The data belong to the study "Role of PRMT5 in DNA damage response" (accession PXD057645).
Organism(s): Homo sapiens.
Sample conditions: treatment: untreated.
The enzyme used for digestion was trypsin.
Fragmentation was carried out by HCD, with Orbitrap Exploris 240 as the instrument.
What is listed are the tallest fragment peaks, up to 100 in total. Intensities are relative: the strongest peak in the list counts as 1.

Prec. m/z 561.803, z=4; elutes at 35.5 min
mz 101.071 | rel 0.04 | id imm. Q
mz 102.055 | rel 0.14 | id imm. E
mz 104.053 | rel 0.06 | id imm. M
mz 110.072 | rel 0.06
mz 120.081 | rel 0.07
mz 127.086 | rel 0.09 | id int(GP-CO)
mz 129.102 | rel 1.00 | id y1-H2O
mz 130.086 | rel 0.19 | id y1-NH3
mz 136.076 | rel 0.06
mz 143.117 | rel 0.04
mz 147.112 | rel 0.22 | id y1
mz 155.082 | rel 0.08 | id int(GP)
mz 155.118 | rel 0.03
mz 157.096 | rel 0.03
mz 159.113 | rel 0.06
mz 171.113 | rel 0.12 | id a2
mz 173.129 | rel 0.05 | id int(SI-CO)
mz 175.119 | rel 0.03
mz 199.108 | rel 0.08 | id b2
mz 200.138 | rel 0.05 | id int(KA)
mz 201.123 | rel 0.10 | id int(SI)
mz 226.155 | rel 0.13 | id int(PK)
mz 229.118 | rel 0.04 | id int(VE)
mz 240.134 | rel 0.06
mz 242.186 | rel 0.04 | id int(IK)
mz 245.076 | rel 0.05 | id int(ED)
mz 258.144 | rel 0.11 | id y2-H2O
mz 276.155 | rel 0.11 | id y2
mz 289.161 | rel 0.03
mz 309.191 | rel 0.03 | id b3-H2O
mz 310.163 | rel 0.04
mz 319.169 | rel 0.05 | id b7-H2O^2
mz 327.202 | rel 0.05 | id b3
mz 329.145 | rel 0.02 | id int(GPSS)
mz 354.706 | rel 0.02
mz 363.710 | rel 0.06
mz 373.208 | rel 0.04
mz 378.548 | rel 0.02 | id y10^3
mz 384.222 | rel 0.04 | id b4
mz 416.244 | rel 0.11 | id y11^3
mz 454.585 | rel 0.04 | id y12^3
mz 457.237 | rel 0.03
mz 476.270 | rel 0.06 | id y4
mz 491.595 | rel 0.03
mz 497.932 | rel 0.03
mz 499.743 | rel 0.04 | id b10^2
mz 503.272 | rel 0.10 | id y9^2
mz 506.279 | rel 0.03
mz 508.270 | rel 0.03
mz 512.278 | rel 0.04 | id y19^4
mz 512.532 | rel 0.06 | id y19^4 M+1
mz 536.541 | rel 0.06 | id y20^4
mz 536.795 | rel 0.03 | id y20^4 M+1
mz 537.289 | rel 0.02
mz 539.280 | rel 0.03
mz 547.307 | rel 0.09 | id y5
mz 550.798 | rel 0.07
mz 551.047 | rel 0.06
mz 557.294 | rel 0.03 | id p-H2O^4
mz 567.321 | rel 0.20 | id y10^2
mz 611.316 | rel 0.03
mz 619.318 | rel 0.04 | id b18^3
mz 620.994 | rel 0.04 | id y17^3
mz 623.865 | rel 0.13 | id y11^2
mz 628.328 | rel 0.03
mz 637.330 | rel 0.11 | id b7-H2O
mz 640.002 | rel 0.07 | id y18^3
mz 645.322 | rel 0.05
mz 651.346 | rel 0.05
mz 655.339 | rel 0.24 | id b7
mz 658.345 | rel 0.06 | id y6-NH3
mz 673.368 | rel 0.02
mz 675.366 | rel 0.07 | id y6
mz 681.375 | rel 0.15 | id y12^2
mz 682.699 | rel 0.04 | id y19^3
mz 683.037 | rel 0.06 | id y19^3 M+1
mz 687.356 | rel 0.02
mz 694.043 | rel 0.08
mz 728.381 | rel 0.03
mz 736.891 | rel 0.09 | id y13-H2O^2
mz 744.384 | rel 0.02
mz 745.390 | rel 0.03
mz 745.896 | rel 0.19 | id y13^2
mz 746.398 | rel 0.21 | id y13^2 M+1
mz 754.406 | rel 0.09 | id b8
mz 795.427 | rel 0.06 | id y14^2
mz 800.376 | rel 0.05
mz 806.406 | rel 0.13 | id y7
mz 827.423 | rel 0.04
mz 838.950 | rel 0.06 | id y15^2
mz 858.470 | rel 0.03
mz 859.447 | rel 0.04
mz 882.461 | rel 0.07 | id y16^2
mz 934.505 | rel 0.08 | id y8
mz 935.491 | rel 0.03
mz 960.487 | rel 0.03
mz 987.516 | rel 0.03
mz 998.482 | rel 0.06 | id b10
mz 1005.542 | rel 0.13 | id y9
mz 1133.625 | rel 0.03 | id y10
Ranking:
  TPKGPSSVEDIKAKMQASIEK 99%
Mods: none
Formula: C96H166N26O33S
Calculated monoisotopic mass: 2243.1831 Da
Share of listed intensity explained: 79%
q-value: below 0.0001
Source protein: Nucleophosmin (NPM1, P06748)
Neutral mass: 2243.183 Da